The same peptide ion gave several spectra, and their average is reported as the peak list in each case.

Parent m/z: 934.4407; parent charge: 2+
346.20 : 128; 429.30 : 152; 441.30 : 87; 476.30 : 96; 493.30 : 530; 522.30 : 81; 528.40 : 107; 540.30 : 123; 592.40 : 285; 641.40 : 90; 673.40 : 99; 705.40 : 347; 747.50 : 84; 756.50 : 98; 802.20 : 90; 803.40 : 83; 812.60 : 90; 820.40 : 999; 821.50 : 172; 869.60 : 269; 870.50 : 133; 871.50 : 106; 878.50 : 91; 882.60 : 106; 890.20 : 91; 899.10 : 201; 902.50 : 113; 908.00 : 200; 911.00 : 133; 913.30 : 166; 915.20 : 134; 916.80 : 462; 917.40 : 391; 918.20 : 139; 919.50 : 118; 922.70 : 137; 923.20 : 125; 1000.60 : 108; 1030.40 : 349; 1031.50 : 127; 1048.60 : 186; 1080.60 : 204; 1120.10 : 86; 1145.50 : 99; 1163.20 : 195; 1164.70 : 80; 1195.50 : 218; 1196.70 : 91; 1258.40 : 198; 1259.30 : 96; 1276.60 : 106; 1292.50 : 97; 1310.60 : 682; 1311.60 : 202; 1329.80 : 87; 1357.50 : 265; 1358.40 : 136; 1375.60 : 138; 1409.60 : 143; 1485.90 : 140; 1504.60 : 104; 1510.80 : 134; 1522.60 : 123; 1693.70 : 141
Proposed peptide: EDITVDDFIDLVM(+15.99)GNR
Reliability: 0.99
Mods: oxidation on M13 | Formula: C79H126N20O30S | Matched intensity: 56% | Bonds covered: 12 of 15 | Protein match: GTP-binding protein 1 (gtp1, P32235) | Location: 220-235 | Organism: Schizosaccharomyces pombe | Stretches of unproven order: E1-D2, F8-I9, G14-N15
Assignments:
y3 346.20
y4 493.30
y5 592.40
y6 705.40
y7 820.40
y9 1080.60
y10 1195.50
y11 1310.60
y12 1409.60
y13 1510.80
y14^2+ 812.60
b6 673.40
b9 1048.60
b11 1276.60
b12 1375.60
b13 1522.60
b15 1693.70
y11-H2O 1292.50
b4-H2O 441.30
b5-H2O 540.30
b8-H2O 917.40
b9-H2O 1030.40
b10-H2O 1145.50
b13-H2O 1504.60
y7 iso1 821.50
b9-H2O iso1 1031.50
y10 iso1 1196.70
y11 iso1 1311.60

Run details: The analysed material came from Schizosaccharomyces pombe. Fragmentation type: CID. Fragments were measured at unit resolution, so match them within 0.5 m/z.